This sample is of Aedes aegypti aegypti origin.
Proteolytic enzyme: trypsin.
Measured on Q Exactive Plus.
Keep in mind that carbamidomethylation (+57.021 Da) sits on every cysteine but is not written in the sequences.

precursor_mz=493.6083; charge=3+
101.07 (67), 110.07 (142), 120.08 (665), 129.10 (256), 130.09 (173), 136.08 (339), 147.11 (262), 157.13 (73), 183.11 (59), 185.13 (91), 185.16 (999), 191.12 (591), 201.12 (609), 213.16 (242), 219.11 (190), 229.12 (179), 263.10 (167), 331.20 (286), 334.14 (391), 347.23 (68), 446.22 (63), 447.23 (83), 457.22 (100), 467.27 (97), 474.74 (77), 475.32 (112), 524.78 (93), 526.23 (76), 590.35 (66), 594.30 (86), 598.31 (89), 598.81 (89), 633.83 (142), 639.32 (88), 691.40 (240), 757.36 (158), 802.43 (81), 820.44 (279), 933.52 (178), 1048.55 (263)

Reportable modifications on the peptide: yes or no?
None to report.

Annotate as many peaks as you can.
y1+ +K = 147.11, y3+ +TV = 347.23, y4+ +K = 475.32, y5+ +D = 590.35, y6+ +T = 691.40, y7+ +E = 820.44, y8+ +L = 933.52, y8++ = 467.27, y9+ +D = 1048.55, y9++ = 524.78, y10++ +F = 598.31, y11++ +A = 633.83, b2+ +VI = 213.16, y1-H2O+ = 129.10, y1-NH3+ = 130.09, y7-H2O+ = 802.43, a2+ = 185.16, internal-IA-CO = 157.13, internal-TV-H2O = 183.11, internal-IA = 185.13, internal-AF-CO = 191.12, internal-TV = 201.12, internal-AF = 219.11, internal-DL = 229.12, internal-FD = 263.10, internal-AFD = 334.14, internal-TDKT = 446.22, internal-IAFD = 447.23, imm F = 120.08, y10++ 13C = 598.81

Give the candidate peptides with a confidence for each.
  VIAFDLETDKTVK, probability 0.99

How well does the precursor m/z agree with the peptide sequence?
The expected m/z is 493.6082, making the error +0.2 ppm.

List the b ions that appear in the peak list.
b2.

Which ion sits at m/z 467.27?
That peak, m/z 467.27, is y8++: the last 8 residues (LETDKTVK), charge 2+.

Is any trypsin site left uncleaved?
1: after K10.